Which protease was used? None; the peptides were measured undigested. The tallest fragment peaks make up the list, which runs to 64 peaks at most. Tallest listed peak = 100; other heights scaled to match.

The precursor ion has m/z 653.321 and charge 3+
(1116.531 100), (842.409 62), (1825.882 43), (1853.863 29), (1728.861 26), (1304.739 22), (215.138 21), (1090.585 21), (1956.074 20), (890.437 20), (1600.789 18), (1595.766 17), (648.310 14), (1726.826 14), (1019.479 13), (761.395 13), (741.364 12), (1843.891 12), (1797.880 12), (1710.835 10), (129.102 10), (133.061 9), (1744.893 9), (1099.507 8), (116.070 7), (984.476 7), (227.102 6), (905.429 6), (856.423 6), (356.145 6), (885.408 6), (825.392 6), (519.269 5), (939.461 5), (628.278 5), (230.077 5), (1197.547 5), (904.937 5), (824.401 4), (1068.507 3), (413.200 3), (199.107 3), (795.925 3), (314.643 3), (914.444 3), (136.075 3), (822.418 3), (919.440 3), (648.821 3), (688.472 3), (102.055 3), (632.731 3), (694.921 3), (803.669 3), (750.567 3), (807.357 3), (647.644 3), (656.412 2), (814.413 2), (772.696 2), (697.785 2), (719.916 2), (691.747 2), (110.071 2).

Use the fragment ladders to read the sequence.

The precursor ion at m/z 653.321 carries charge 3+, so its neutral mass is 1956.941 Da.

y series from the C-terminal end, starting value H2O + H+ (19.018):
y1 133.061: +114.043 = N
y? 519.269: +386.208 = a stretch of undetermined residues
y? 648.310: +129.041 = E
y? 761.395: +113.085 = L/I
y? 890.437: +129.042 = E
y? 1019.479: +129.042 = E
y? 1116.531: +97.052 = P
y? 1728.861: +612.330 = a stretch of undetermined residues
y? 1843.891: +115.030 = D
Step from the final y ion to the whole peptide (MH+): 114.06 = N

b ladder, starting at 1.007 for a proton, read from the N-terminus:
b2 230.077: +229.070 = possibly D + N (order not shown)
b? 628.278: +398.201 = a stretch of undetermined residues
b? 741.364: +113.086 = L/I
b? 842.409: +101.045 = T
b? 939.461: +97.052 = P
b? 1068.507: +129.046 = E
b? 1197.547: +129.040 = E
b? 1595.766: +398.219 = a stretch of undetermined residues
b? 1726.826: +131.060 = M
b? 1825.882: +99.056 = V
Delta mass, final b ion to full peptide (MH+ minus water): 114.06 = N

Joining the ladders at b 1595.766 and y 519.269: 156.08 = R

What the steps support is ND[398.201 Da]LTPEELERMVN; they leave the rest open. Read L as L or I.

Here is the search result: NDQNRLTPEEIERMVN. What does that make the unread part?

398.201: QNR, 398.203 by calculation
Peptide mass: 1956.932 Da (calculated).

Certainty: 0.99
Peak identities: {"133.061": "y1+", "519.269": "y4+", "648.310": "y5+", "761.395": "y6+", "890.437": "y7+", "1019.479": "y8+", "1116.531": "y9+", "1728.861": "y14+", "1843.891": "y15+", "230.077": "b2+", "628.278": "b5+", "314.643": "b5++", "741.364": "b6+", "842.409": "b7+", "939.461": "b8+", "1068.507": "b9+", "1197.547": "b10+", "1595.766": "b13+", "1726.826": "b14+", "1825.882": "b15+", "1099.507": "y9-NH3+", "856.423": "y14-NH3++", "824.401": "b7-H2O+", "904.937": "b15-NH3++", "814.413": "a7+", "1797.880": "a15+", "647.644": "precursor-NH3+++", "199.107": "internal TP", "215.138": "internal LT", "227.102": "internal PE", "356.145": "internal PEE", "102.055": "imm(E)"}